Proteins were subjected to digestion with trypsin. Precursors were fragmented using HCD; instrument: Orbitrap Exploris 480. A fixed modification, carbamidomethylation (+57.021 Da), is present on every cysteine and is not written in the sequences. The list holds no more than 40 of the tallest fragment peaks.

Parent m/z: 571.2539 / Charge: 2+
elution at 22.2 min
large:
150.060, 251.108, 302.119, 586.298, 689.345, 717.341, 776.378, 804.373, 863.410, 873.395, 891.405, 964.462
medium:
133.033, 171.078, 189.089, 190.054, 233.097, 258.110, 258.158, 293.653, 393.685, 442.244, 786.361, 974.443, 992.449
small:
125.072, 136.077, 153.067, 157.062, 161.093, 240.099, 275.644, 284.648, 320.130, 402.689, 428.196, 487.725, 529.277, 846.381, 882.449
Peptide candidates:
1) RTPSSGMSSTM - 0.99
Mods: none
Explained intensity: 85%
Cleavages seen: 8 of 10
What each peak is: y1 at 150.06 | y2 at 251.11 | b2 at 258.16 | b4 at 442.24 | b5 at 529.28 | b6 at 586.30 | b6^2+ at 293.65 | b7 at 717.34 | b8 at 804.37 | b8^2+ at 402.69 | b9 at 891.41 | b10 at 992.45 | y2-18 at 233.10 | y3-18 at 320.13 | b6-18^2+ at 284.65 | b8-18 at 786.36 | b8-18^2+ at 393.69 | b9-18 at 873.40 | b10-18 at 974.44 | b10-18^2+ at 487.73 | a7 at 689.35 | a8 at 776.38 | a9 at 863.41 | a10 at 964.46 | int(ST-28) at 161.09 | int(ST-18) at 171.08 | int(ST) at 189.09